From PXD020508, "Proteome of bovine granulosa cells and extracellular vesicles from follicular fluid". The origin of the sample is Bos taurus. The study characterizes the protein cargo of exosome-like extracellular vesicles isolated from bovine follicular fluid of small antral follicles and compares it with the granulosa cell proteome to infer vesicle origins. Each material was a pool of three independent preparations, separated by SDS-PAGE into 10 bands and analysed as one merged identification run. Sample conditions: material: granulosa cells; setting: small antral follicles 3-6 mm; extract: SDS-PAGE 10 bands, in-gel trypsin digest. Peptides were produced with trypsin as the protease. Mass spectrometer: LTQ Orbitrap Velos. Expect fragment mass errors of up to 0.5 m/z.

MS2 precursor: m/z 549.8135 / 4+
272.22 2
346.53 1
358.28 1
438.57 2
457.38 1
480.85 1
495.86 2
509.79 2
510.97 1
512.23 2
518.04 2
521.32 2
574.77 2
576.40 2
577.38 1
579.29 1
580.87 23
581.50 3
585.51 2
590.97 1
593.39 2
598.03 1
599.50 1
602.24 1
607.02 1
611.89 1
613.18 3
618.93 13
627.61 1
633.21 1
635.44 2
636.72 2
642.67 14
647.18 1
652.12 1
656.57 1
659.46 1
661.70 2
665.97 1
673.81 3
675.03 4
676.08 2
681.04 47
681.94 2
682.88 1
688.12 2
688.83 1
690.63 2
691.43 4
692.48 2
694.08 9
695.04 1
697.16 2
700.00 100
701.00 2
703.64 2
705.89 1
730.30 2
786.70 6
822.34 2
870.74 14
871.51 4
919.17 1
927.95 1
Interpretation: VGDANPALQKVLDALDSIKTK (confident, 99%)
Molecular formula: C96H166N26O32
Calculated mass: 2195.2161 Da
Matched intensity: 73%
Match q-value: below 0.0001
From protein: Carbonic anhydrase 2 (CA2, P00921)
Residues: 149-169
Species: Bos taurus
Neutral mass: 2195.225 Da
Ion assignments: 576.40: y5, 691.43: y6, 786.70: y14(2+), 822.34: y15(2+), 870.74: y16(2+), 580.87: y16(3+), 618.93: y17(3+), 642.67: y18(3+), 681.04: y19(3+), 700.00: y20(3+), 661.70: b13(2+), 697.16: b14(2+), 694.08: y20-H2O(3+) or y20-NH3(3+)